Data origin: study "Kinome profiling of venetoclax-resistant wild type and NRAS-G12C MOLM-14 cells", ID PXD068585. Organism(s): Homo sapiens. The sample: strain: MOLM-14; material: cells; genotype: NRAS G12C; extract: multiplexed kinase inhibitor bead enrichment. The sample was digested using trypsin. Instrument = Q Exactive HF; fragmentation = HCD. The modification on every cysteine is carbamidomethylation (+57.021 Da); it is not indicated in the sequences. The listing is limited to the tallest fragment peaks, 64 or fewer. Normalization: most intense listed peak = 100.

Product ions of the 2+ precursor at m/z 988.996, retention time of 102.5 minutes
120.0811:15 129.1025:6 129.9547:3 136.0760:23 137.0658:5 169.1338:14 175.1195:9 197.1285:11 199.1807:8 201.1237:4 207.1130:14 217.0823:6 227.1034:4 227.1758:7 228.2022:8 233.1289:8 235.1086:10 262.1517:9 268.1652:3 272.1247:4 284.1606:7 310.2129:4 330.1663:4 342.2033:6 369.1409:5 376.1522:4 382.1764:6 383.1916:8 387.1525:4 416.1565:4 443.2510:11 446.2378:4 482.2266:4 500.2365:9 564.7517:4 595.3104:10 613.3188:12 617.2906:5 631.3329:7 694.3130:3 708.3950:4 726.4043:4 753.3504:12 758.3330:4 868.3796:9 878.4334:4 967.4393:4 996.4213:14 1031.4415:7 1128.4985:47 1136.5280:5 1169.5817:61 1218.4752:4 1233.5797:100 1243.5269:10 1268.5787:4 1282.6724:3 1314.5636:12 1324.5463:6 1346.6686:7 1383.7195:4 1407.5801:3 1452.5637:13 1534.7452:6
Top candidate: LLDTSTIPAEELTM[Oxidation]SPSR [confident]
Mods: oxidation on M14
Chemical formula: C83H141N21O32S
Explained intensity: 43%
Source protein: STE20-related kinase adapter protein alpha (STRADA, Q7RTN6)
Position in protein: 299-316
Explained peaks: y1 at 175.12, y2 at 262.15, y4 at 446.24, y10 at 1136.53, y11 at 1233.58, y11++ at 617.29, y12 at 1346.67, y14 at 1534.75, b2 at 227.18, b3 at 342.20, b4 at 443.25, b6 at 631.33, y11-CH4SO at 1169.58, y12-CH4SO at 1282.67, y13-CH4SO at 1383.72, b6-H2O at 613.32, b7-H2O at 726.40, a2 at 199.18, SPS internal at 272.12, LDT internal at 330.17